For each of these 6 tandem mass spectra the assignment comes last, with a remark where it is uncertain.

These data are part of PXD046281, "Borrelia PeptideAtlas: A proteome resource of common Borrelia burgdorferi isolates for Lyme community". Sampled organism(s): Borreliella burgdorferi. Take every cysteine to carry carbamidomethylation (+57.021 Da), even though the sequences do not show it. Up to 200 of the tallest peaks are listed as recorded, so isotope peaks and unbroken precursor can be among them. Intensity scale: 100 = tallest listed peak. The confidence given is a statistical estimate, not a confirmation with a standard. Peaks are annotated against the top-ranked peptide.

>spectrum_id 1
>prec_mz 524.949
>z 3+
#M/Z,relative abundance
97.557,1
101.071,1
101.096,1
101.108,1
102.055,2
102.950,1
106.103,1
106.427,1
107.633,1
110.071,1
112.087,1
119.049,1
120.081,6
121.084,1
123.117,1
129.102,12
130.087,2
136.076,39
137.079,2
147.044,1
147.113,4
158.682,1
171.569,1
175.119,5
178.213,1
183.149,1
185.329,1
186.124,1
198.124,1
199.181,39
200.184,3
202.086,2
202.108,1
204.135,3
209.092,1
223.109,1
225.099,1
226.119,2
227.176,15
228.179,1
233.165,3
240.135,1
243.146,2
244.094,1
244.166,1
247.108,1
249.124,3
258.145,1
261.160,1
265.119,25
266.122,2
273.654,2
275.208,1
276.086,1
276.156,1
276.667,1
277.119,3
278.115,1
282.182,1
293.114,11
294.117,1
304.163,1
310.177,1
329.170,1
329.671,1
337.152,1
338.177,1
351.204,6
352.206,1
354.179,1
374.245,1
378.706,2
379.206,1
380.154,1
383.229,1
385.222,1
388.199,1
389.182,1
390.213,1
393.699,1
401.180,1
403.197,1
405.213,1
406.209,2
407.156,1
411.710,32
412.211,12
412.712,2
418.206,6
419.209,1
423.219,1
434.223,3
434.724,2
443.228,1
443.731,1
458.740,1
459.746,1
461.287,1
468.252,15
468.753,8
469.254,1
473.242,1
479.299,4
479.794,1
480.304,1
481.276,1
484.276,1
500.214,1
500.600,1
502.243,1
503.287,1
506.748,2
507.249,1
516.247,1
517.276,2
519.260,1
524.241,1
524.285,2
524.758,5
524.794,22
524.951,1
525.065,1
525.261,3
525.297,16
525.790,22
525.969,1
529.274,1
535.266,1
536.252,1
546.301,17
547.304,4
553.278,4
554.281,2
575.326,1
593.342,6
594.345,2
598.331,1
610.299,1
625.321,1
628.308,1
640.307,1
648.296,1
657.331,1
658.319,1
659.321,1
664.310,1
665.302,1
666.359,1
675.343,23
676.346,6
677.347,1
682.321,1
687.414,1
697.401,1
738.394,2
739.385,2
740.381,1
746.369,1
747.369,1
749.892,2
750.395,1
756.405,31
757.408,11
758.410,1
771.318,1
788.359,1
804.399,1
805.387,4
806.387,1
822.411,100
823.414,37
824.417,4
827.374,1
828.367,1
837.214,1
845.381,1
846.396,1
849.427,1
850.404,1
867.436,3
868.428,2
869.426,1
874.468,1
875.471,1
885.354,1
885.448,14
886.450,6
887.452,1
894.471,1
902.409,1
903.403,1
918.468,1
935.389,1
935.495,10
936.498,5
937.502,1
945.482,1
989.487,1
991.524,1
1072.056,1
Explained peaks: none made
Proposed peptide: no peptide assigned

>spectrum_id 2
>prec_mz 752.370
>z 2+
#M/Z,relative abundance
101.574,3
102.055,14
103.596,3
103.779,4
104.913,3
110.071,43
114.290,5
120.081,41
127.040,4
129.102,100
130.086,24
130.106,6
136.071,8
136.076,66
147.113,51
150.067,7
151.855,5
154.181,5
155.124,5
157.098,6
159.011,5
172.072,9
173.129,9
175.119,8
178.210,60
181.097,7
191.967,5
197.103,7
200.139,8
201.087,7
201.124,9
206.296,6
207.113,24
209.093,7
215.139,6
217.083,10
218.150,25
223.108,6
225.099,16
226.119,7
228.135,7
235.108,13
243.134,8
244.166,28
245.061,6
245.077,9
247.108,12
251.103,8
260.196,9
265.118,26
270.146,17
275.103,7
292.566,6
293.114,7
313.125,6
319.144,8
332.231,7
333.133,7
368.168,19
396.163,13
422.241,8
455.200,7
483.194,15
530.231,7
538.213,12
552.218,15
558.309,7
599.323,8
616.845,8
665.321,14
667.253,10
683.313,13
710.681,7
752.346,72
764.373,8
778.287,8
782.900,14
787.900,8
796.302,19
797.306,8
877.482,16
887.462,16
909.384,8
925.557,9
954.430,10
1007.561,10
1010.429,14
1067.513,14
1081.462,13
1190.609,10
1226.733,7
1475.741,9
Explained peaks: none made
Proposed peptide: unassigned

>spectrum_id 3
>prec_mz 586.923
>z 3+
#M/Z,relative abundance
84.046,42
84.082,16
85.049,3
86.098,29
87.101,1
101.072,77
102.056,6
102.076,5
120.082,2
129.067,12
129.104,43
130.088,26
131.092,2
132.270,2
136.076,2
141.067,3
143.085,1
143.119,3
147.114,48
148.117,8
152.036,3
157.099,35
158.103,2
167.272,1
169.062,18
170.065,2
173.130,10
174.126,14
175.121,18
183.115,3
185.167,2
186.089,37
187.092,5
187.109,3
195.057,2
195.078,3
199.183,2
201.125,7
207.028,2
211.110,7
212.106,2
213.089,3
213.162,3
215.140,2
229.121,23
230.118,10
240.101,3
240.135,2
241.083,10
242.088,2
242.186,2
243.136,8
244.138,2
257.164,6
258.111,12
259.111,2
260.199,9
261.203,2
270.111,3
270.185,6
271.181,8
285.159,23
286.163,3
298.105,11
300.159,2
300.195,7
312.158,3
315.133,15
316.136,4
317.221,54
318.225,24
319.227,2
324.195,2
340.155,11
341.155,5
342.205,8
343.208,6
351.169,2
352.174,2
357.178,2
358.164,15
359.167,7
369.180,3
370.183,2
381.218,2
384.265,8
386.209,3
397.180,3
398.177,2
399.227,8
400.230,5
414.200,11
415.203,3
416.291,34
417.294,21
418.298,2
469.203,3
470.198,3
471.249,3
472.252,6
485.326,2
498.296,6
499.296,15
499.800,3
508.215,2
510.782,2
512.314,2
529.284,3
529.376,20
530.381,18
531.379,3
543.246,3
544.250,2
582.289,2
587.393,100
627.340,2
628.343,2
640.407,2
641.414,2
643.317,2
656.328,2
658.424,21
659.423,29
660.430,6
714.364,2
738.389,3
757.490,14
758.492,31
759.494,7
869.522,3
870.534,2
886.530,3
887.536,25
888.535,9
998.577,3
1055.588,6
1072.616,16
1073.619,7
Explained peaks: none made
Proposed peptide: unidentified

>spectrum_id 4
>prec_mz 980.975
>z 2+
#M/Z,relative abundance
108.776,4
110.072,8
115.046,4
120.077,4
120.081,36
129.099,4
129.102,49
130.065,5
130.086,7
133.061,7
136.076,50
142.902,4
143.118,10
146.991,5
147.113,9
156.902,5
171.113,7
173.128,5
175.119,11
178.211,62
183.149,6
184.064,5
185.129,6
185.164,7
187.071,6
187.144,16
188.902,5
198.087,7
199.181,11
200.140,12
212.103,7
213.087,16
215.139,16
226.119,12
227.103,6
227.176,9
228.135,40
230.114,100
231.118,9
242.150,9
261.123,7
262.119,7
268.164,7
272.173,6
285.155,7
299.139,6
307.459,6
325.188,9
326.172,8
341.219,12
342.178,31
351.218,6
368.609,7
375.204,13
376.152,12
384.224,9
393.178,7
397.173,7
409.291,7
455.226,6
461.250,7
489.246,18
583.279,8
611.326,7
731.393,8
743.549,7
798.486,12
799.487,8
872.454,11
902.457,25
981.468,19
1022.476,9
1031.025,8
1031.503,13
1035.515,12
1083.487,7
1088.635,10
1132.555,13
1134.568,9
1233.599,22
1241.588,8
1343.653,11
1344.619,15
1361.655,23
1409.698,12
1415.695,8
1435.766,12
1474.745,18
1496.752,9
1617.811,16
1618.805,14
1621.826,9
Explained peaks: none made
Proposed peptide: unidentified

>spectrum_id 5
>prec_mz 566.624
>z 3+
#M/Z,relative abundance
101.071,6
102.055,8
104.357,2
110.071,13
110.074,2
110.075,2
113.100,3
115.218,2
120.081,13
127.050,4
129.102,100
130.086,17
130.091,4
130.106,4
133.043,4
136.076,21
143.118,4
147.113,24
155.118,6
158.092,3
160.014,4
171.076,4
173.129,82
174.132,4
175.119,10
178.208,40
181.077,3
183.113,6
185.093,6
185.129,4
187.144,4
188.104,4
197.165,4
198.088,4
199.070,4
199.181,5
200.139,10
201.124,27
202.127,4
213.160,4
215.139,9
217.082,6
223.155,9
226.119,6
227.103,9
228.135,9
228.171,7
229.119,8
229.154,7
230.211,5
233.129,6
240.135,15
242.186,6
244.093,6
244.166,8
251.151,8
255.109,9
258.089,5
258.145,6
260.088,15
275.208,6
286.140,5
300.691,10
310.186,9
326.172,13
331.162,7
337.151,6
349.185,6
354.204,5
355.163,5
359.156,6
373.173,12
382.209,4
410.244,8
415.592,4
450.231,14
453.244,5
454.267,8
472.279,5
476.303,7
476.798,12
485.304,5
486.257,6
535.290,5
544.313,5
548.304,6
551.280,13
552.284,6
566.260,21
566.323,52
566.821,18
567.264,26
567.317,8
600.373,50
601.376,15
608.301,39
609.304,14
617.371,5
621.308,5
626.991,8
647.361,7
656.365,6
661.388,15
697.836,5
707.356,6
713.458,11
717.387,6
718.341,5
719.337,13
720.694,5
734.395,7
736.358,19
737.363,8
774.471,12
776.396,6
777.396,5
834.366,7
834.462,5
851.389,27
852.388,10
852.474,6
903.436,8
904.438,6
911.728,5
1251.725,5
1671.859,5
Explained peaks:
- y1 +K, 147.11
- b2 +KE, 258.15
- b3 +D, 373.17
- b4 +I, 486.26
- b6 +SY, 736.36
- y1-H2O, 129.10
- y1-NH3, 130.09
- y2-H2O, 242.19
- b2-H2O, 240.14
- b3-H2O, 355.16
- b6-H2O, 718.34
- imm E, 102.06
- imm F, 120.08
- imm Y, 136.08
- y1-H2O iso1, 130.11
- b6 iso1, 737.36
Proposed peptide: KEDISYFFLS(+79.97)KLK (0.95)

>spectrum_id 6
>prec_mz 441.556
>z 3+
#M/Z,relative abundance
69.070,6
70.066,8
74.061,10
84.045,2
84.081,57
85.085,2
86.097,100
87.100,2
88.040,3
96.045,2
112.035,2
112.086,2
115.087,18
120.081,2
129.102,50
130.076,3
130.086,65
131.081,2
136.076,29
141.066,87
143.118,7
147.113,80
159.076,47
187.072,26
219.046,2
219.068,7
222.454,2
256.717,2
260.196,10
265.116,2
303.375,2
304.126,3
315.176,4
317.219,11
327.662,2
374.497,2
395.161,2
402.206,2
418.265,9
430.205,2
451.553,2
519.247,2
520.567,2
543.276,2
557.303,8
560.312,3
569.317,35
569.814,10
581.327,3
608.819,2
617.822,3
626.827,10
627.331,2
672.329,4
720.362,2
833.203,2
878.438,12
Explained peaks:
- y1 +K, 147.11
- y1++, 74.06
- y3 +IG, 317.22
- y6++ +IS(+79.97)G, 327.66
- b2 +(+42.01)-FN, 304.13
- b4 +SK, 519.25
- y1-H2O, 129.10
- y1-NH3, 130.09
- imm K-NH3, 84.08
- imm L/I, 86.10
- imm F, 120.08
- imm K-NH3 iso1, 85.09
- imm L/I iso1, 87.10
Proposed peptide: (+42.01)-FNSKFIS(+79.97)GIGK picked at isotope +3 (0.90)